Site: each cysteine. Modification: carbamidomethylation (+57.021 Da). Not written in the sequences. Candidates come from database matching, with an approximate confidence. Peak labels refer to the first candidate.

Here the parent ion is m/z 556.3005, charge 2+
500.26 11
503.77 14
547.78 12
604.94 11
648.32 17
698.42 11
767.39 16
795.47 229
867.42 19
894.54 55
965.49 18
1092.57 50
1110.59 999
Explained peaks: 698.42 = y5, 795.47 = y6 +P, 894.54 = y7 +V, 965.49 = b8, 547.78 = prec-17^2
Best candidate: GCVPSHIK[hydroxyisobutyryl]K [85%]
Molecular formula: C48H82N14O14S
Precursor mass error: +0.8 ppm
Intensity explained: 22%
Cleavages seen: 4 of 8
Source protein: Thioredoxin reductase 2, mitochondrial (Txnrd2, Q9JLT4)
Order taken from the database: G1-C2, S5-K8

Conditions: The analysed material came from Mus musculus. Conditions of this sample: material: kidney. Digestion: trypsin. Instrument: timsTOF Pro. Processing: isotope clusters collapsed and converted to charge 1; other peaks left as measured.